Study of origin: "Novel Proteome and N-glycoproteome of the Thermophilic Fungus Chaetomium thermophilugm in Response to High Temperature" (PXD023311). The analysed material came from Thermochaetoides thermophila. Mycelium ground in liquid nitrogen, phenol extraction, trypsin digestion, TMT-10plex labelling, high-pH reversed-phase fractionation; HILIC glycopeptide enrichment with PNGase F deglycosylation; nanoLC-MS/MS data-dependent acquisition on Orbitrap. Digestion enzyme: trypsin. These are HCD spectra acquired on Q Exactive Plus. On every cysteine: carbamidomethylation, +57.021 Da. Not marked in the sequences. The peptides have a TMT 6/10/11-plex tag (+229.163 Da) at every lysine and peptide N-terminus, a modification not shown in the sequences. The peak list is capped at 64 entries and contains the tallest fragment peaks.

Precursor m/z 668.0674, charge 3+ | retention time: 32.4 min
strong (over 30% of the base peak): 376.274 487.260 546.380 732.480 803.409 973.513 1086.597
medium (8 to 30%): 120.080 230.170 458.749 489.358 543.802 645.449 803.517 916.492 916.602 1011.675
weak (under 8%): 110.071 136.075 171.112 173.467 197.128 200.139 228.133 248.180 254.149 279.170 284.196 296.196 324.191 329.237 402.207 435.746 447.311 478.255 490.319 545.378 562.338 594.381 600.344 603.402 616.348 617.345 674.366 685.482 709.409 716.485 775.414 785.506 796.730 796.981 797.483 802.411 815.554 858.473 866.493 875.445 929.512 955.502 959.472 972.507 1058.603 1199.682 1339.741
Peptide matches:
1. VSSGGGEIGLLASVGIK (confidence 99%)
Calculated monoisotopic mass: 2001.1876 Da
Intensity explained: 70%
Cleavages seen: 13 of 16
Protein match: MoaB/Mog domain-containing protein (CTHT_0034580, G0S6E0)
Order taken from the database: S2-G5
Peak identities: 376.274 [y1]; 489.358 [y2]; 546.380 [y3]; 645.449 [y4]; 732.480 [y5]; 803.517 [y6]; 916.602 [y7]; 329.237 [b1]; 617.345 [b5]; 674.366 [b6]; 803.409 [b7]; 916.492 [b8]; 973.513 [b9]; 1086.597 [b10]; 1199.682 [b11]; 785.506 [y6-H2O]; 1011.675 [y8-H2O]; 955.502 [b9-H2O]; 1339.741 [b13-H2O]; 775.414 [a7]; 1058.603 [a10]; 171.112 [IG internal]; 284.196 [IGL internal]; 230.170 [intact tag]